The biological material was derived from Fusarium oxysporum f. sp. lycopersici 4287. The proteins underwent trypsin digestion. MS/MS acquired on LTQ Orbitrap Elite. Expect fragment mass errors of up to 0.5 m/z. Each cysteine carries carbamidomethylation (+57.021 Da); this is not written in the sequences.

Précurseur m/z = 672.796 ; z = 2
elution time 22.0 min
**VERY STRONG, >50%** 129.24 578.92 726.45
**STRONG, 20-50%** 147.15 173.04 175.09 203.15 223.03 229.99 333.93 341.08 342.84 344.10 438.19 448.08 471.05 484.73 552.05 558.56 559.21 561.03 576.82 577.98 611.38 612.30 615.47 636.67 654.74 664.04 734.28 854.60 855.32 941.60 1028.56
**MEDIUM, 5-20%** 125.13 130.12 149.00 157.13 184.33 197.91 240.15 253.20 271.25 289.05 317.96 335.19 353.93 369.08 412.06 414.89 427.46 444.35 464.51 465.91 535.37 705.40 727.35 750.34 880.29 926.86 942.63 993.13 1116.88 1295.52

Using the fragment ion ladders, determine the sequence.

The neutral mass is 1343.577 Da for the 2+ precursor at m/z 672.796.

The y ions, taken from the C-terminus, build up from water plus a proton (19.018):
y1 175.09: +156.07 = R
y2 335.19: +160.10 = C(+57.02)
y3 448.08: +112.89 = L/I
y4 611.38: +163.30 = Y
y5 726.45: +115.07 = D
y6 854.60: +128.15 = K/Q
y7 941.60: +87.00 = S
y8 1028.56: +86.96 = S
Gap from the last y ion to MH+: 316.02 = a gap, perhaps C(+57.02) + R

Beginning at a proton (1.007), read the b ions from the N-terminus:
b2 173.04: +172.03 = a gap, perhaps A + T, or D + G
b3 229.99: +56.95 = G
b? 734.28: +504.29 = an open gap

Given the precursor mass, the b ion at 229.99 and the y ion at 1028.56 break bonds that are 87.04 apart: S

These steps get as far as <gap 172.03>GSSS(K/Q)DYLCR, leaving the gaps open. Mass does not tell L from I, so L stands for either.

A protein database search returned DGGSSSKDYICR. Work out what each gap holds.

DG weighs 172.048, for the gap of 172.03.
The peptide's calculated mass is 1343.578 Da.

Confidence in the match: 99%
What each peak is: 157.13 is y1-H2O, 173.04 is b2, 175.09 is y1, 229.99 is b3, 289.05 is a4, 335.19 is y2, 448.08 is y3, 558.56 is y9²⁺, 611.38 is y4, 615.47 is y11²⁺, 664.04 is prec-H2O²⁺, 726.45 is y5, 727.35 is y5 iso1, 734.28 is b8, 854.60 is y6, 941.60 is y7, 942.63 is y7 iso1, 1028.56 is y8